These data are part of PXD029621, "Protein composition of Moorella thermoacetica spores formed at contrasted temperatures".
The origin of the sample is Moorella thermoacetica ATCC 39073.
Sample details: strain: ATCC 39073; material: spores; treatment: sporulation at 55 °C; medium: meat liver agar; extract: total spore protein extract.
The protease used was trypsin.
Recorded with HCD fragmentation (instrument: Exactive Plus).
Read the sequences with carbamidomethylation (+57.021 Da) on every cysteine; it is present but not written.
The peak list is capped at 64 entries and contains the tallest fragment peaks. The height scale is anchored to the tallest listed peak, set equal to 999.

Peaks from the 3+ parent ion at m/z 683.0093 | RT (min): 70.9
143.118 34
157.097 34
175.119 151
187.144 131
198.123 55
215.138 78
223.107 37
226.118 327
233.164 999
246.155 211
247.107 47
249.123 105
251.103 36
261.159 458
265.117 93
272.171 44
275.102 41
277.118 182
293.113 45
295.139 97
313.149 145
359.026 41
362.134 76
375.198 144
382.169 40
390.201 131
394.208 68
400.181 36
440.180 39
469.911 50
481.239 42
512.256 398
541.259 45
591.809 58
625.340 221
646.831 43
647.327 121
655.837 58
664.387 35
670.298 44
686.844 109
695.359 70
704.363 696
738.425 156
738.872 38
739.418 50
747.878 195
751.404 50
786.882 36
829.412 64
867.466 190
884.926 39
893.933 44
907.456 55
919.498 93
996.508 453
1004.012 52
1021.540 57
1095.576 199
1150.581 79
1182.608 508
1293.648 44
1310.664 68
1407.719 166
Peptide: LFEYSPQSVEELIHEAR [0.99]
Mods: none
Elemental formula: C92H139N23O30
Error: +0.1 ppm
Backbone bonds with an ion: 15 of 16
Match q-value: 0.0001
Assigned peaks: y1 at 175.12; int PQ-28 at 198.12; int YS-28 at 223.11; int PQ at 226.12; a2 at 233.16; y2 at 246.16; int FE-28 at 249.12; int YS at 251.10; b2 at 261.16; int EY-28 at 265.12; int EY-18 at 275.10; int FE at 277.12; int EY at 293.11; int SPQ-18 at 295.14; int SPQ at 313.15; y3 at 375.20; b3 at 390.20; int SPQS at 400.18; int FEY at 440.18; y4 at 512.26; int PQSVE at 541.26; y10(2+) at 591.81; y5 at 625.34; y11-18(2+) at 646.83; y11-17(2+) at 647.33; y11(2+) at 655.84; int PQSVEE at 670.30; y12-18(2+) at 695.36; y12(2+) at 704.36; y6 at 738.43; y13-18(2+) at 738.87; y13(2+) at 747.88; y14(2+) at 829.41; y7 at 867.47; y15-18(2+) at 884.93; y15(2+) at 893.93; y8 at 996.51; y9 at 1095.58; y10 at 1182.61; y11-17 at 1293.65; y11 at 1310.66; y12 at 1407.72